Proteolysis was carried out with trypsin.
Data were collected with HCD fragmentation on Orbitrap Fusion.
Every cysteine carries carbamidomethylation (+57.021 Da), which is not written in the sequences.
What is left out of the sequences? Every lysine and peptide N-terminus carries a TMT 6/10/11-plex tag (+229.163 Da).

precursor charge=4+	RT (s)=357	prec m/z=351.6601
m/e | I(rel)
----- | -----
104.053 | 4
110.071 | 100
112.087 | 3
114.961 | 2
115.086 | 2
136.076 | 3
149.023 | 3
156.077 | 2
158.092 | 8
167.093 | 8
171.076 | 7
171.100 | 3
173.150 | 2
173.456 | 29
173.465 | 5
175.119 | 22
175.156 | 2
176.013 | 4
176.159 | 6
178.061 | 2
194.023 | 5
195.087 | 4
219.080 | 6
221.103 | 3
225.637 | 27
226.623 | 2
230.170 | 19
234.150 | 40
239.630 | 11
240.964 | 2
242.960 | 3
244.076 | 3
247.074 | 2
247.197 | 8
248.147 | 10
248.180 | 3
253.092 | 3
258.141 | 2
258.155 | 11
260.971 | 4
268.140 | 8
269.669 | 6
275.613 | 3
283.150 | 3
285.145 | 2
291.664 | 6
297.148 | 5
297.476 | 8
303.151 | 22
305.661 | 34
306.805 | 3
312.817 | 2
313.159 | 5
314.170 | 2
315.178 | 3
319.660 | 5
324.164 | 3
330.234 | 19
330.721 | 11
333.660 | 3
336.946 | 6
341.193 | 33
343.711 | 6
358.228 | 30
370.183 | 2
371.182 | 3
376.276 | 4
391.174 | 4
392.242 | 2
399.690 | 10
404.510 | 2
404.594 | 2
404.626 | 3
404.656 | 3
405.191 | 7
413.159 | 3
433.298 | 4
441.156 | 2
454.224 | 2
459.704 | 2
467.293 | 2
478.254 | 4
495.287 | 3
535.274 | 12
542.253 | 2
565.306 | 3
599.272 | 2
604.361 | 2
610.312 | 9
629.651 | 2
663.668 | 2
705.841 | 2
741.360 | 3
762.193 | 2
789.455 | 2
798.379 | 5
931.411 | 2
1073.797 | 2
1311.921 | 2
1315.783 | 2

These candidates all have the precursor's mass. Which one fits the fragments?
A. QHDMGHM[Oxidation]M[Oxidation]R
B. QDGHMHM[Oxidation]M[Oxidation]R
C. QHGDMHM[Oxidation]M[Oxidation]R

Option A, QHDMGHM[Oxidation]M[Oxidation]R.

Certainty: probable
Interpreted peaks: 104.053 -> immonium M | 110.071 -> immonium H | 112.087 -> immonium R-NH3 | 158.092 -> y1-NH3 | 175.119 -> y1 | 230.170 -> intact tag | 239.630 -> b2-NH3^2 | 248.147 -> b2^2 | 258.155 -> y2-CH4SO | 297.148 -> b3-NH3^2 | 305.661 -> b3^2 | 330.234 -> a1 | 358.228 -> b1 | 371.182 -> b4^2 | 391.174 -> b5-NH3^2 | 399.690 -> b5^2 | 405.191 -> y3-CH4SO | 441.156 -> internal HDMG | 459.704 -> b6-NH3^2 | 467.293 -> a2 | 478.254 -> b2-NH3 | 495.287 -> b2 | 542.253 -> y4-CH4SO | 599.272 -> y5-CH4SO | 610.312 -> b3 | 741.360 -> b4 | 798.379 -> b5